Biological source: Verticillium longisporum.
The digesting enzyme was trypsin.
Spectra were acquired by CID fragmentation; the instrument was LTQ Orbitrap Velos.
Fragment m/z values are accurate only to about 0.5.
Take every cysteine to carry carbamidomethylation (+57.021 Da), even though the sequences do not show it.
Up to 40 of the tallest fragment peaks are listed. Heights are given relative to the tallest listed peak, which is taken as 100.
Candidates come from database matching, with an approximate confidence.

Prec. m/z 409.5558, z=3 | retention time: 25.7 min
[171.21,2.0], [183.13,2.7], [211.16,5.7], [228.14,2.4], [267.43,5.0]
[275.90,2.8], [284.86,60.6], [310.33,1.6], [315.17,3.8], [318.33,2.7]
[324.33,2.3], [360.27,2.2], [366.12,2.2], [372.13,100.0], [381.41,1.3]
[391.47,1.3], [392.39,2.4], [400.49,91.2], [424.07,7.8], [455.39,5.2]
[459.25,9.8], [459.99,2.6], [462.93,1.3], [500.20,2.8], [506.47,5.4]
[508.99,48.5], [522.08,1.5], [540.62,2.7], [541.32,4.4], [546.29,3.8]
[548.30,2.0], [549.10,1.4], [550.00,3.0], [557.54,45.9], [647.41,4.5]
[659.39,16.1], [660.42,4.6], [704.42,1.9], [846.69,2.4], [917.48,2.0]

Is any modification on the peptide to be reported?
No, there is none to report.

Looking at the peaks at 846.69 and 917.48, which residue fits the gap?
Taking the difference yields 70.79, in agreement with alanine (A), residue mass 71.04.

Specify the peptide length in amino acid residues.
Residues: 11.

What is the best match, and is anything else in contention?
LPVAYDIHGNK
Estimated confidence: 0.99

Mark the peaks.
a2 (183.13), b2 (211.16), y5^2 (284.86), b3 (310.33), y3 (318.33), y10^3 (372.13), b4 (381.41), y7^2 (424.07), y8^2 (459.25), y9^2 (508.99), y10^2 (557.54), b6 (659.39), b6 M+1 (660.42), y7 (846.69), y8 (917.48)